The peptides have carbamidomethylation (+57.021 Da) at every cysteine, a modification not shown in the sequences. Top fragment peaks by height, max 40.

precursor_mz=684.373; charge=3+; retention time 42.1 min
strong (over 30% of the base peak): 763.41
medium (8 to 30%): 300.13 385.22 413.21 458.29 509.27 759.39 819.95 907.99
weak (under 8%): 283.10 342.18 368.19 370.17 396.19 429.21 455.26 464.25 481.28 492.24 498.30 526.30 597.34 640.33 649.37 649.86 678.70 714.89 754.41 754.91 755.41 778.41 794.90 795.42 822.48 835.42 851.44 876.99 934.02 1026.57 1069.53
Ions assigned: 458.29: y4 | 822.48: y7 +HNI | 1026.57: y9 +GF | 649.37: y12 2+ +LSA | 714.89: y13 2+ +M | 763.41: y14 2+ +P | 819.95: y15 2+ +I | 300.13: b3 +ANN | 413.21: b4 +L | 526.30: b5 +I | 754.41: y14-H2O 2+ | 754.91: y14-NH3 2+ | 283.10: b3-NH3 | 396.19: b4-NH3 | 509.27: b5-NH3 | 385.22: a4 | 498.30: a5 | 678.70: parent-NH3 3+ | 429.21: internal-PMLS | 455.26: internal-NNLI | 649.86: y12 2+ iso1 | 755.41: y14-NH3 2+ iso1
Call: ANNLIPMLSAGFHNIPLTK
Reliability: 90%
Modifications: none; Molecular formula: C93H151N25O25S; Theoretical neutral mass: 2050.1034 Da; Observed mass: 2050.097 Da; Residues whose order the peaks leave open: A1-N3, L8-A10, G11-F12, H13-I15, P16-K19

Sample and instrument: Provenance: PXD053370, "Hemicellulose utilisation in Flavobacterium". The sample was sourced from Flavobacterium sp. F52. Experimental condition: material: whole cells; medium: minimal A medium with glucose. Protease used: trypsin. Note that the instrument was Orbitrap Fusion.